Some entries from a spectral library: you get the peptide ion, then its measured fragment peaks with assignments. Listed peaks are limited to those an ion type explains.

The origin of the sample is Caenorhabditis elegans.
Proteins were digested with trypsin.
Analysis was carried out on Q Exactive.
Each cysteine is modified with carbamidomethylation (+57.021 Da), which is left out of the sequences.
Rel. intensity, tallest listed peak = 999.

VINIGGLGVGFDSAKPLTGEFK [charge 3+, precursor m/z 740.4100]
185.165 999 a2
200.139 548 internal AK
213.159 598 b2
228.134 393 internal IN
285.155 234 internal NIG
294.182 260 y2
327.202 913 b3
342.177 57 internal NIGG
369.214 35 internal PLTG
384.222 125 internal SAKP
412.291 56 a4
440.287 40 b4
480.246 142 y4
498.252 58 internal PLTGE
581.294 138 y5
677.345 135 y6-NH3
698.857 243 y13^2
699.358 264 y13^2+i
748.391 147 y14^2
776.906 455 y15^2
791.429 766 y7
833.443 148 y16^2
919.523 149 y8
947.006 250 y19^2
995.513 162 y20-NH3^2
1004.030 284 y20^2
1077.594 238 y10
1192.620 213 y11
1339.682 50 y12
1396.710 470 y13
1552.805 112 y15
1553.798 157 y15+i
ID confidence: 99%

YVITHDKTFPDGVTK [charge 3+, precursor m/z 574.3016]
120.081 91 immonium F
129.102 155 y1-H2O
136.076 928 immonium Y
147.113 78 y1
213.160 95 internal VI
235.144 999 a2
239.113 84 internal TH
248.160 230 y2
253.093 76 internal HD
263.139 260 b2
308.668 103 y6^2
352.197 52 internal ITH
354.140 53 internal THD
369.176 57 internal PDGV
381.187 54 internal HDK
404.250 185 y4
467.224 71 internal ITHD
482.238 44 internal THDK
486.924 60 y13^3
519.273 51 y5
616.330 358 y6
622.816 269 y11^2
673.341 311 y12^2
721.373 109 y13-NH3^2
763.396 133 y7
779.414 141 y14^2
864.446 128 y8
992.549 79 y9
1107.564 100 y10
ID confidence: 99%